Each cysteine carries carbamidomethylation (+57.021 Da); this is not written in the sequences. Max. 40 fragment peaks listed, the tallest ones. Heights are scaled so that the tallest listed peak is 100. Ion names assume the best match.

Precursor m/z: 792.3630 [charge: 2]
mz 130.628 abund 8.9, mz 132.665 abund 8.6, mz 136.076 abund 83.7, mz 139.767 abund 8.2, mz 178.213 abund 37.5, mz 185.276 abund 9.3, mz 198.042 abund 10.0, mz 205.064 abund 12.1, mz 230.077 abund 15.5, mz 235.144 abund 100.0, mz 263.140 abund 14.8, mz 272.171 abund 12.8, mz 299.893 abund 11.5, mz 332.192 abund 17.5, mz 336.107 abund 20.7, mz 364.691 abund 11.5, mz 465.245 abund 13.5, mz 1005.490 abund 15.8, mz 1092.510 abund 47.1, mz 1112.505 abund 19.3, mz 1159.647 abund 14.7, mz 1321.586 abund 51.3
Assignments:
- 332.192: y(3) +ANK
- 1005.490: y(10)
- 1092.510: y(11) +S
- 1321.586: y(13) +ND
- 263.140: b(2) +YV
- 235.144: a(2)
- 230.077: int. ND
- 136.076: imm(Y)
Putative IDs:
1. YVNDSGTDATDIANK [highly likely]
Elemental formula: C65H102N18O28
Theoretical neutral mass: 1582.7111 Da
Matched intensity: 63%
Bonds covered: 4 of 14
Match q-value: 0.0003
From protein: Prostaglandin E synthase 2 (LOC113494009, A0A7E5VI91)
Location: 197-211
Organism: Trichoplusia ni
Order not shown by the fragments: Y1-V2, N3-D4, G6-I12, A13-K15

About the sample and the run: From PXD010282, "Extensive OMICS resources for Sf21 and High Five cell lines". Species listed for the study: Spodoptera frugiperda and Trichoplusia ni. Conditions of this sample: strain: High Five; material: cells; extract: tryptic peptides, high pH reversed-phase prefractionated; method: MaxQuant Andromeda peak list, HCD FTMS. The peptides result from digestion with trypsin. Fragments with a clear isotope pattern were recalculated as singly charged ions.